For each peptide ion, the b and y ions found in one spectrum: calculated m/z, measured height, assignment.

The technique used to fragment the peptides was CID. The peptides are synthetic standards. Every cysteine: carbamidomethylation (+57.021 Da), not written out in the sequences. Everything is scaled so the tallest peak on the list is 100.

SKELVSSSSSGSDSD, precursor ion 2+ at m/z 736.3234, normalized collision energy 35
216.134  2 b2
345.177  1 b3
366.200  1 b7 2+
458.261  14 b4
480.157  3 y5
557.329  98 b5
567.189  8 y6
568.775  2 b12 2+
626.289  16 b13 2+
644.361  19 b6
654.221  15 y7
669.805  21 b14 2+
692.807  4 y14 2+
818.425  15 b8
828.285  18 y9
905.457  17 b9
915.317  100 y10
992.490  8 b10
1014.386  24 y11
1049.511  7 b11
1127.470  2 y12
1136.543  5 b12
1251.570  7 b13

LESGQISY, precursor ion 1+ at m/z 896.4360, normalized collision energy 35
330.166  3 b3
382.197  3 y3
387.187  2 b4
510.256  2 y4
515.246  31 b5
567.277  8 y5
628.330  100 b6
654.309  29 y6
715.362  62 b7
783.352  1 y7

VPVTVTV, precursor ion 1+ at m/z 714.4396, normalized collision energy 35
219.134  6 y2
296.197  7 b3
397.245  49 b4
419.250  8 y4
496.313  100 b5
597.361  45 b6
615.371  14 y6

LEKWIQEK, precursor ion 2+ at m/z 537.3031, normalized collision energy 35
243.134  16 b2
259.153  1 y4 2+
276.155  6 y2
371.229  8 b3
404.214  10 y3
416.240  100 y6 2+
480.761  32 y7 2+
517.298  35 y4
557.308  21 b4
670.392  11 b5
703.377  94 y5
798.451  6 b6
831.472  58 y6
927.493  9 b7
960.515  5 y7

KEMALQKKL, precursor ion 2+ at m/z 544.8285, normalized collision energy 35
258.145  6 b2
260.197  11 y2
287.157  1 b5 2+
351.186  2 b6 2+
388.292  4 y3
389.185  5 b3
415.234  2 b7 2+
416.260  7 y7 2+
460.222  3 b4
479.281  100 b8 2+
480.781  4 y8 2+
516.350  14 y4
573.307  6 b5
629.434  8 y5
700.472  7 y6
701.365  7 b6
829.460  33 b7
831.512  16 y7
957.555  3 b8
960.555  16 y8

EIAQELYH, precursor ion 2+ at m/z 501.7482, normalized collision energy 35
243.134  10 b2
319.140  45 y2
345.166  20 y5 2+
380.685  60 y6 2+
432.224  40 y3
442.230  10 b4
561.267  100 y4
689.325  25 y5
760.362  35 y6

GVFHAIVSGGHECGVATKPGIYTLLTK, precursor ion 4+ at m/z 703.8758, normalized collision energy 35
248.160  5 y2
304.166  3 b3
354.854  3 b11 3+
361.245  3 y3
369.723  2 y6 2+
406.227  2 b8 2+
412.252  1 y11 3+
426.265  3 y7 2+
434.737  2 b9 2+
441.224  16 b4
451.212  2 b13 3+
454.776  3 y8 2+
463.248  3 b10 2+
468.954  2 y13 3+
470.219  1 b14 3+
474.329  3 y4
503.303  69 y9 2+
512.262  33 b5
526.921  4 b16 3+
531.778  28 b11 2+
541.304  4 y15 3+
560.603  5 b17 3+
567.350  7 y10 2+
575.376  9 y5
584.318  1 y16 3+
596.299  22 b12 2+
603.302  4 b18 3+
617.874  10 y11 2+
625.346  22 b6
630.005  12 y17 3+
635.653  8 b19 3+
649.012  7 y18 3+
653.392  15 y12 2+
654.660  3 b20 3+
668.019  19 y19 3+
676.314  21 b13 2+
692.355  13 b21 3+
697.030  11 y20 3+
724.414  21 b7
730.053  43 y21 3+
731.437  16 y14 2+
738.440  28 y6
746.709  2 b22 3+
754.359  31 b15 2+
767.747  50 y22 3+
780.392  4 b23 3+
789.878  52 b16 2+
791.426  37 y23 3+
811.446  36 b8
818.086  7 b24 3+
837.113  40 y24 3+
840.402  45 b17 2+
851.524  13 y7
855.781  13 b25 3+
868.468  10 b9
875.974  12 y16 2+
886.135  27 y25 3+
889.464  5 b26 3+
904.449  27 b18 2+
908.545  23 y8
919.158  2 y26 3+
925.489  9 b10
944.503  3 y17 2+
952.975  4 b19 2+
973.014  5 y18 2+
981.486  3 b20 2+
1001.525  4 y19 2+
1005.598  100 y9
1038.028  3 b21 2+
1045.041  18 y20 2+
1062.548  3 b11
1094.575  8 y21 2+
1133.693  4 y10
1151.117  2 y22 2+
1186.636  3 y23 2+
1191.591  2 b12
1351.621  2 b13
1507.711  2 b15
1578.748  1 b16

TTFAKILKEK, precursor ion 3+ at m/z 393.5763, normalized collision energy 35
147.113  1 y1
203.103  13 b2
315.713  4 y5 2+
379.760  3 y6 2+
404.250  1 y3
415.279  9 y7 2+
488.813  100 y8 2+
516.808  1 b9 2+
517.334  5 y4
539.337  14 y9 2+
630.419  2 y5

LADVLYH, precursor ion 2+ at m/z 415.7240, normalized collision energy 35
156.077  3 y1
185.128  34 b2
300.155  11 b3
319.140  8 y2
359.182  2 y6 2+
399.224  9 b4
432.224  17 y3
512.308  5 b5
531.293  12 y4
646.320  100 y5
675.371  1 b6
717.357  15 y6

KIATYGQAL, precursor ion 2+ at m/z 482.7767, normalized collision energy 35
203.139  35 y2
242.186  14 b2
313.223  51 b3
317.682  1 b6 2+
331.198  4 y3
381.711  7 b7 2+
388.219  38 y4
414.271  51 b4
417.229  62 b8 2+
551.282  37 y5
577.334  55 b5
634.356  15 b6
652.330  55 y6
723.367  21 y7
762.414  76 b7
833.452  100 b8
836.451  70 y8

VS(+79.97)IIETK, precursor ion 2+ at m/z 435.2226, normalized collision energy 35
147.113  3 y1
248.160  100 y2
267.074  13 b2
302.189  2 y5 2+
377.203  39 y3
380.158  3 b3
385.688  3 y6 2+
490.287  25 y4
493.242  8 b4
603.371  32 y5
622.285  25 b5
723.332  1 b6
770.370  15 y6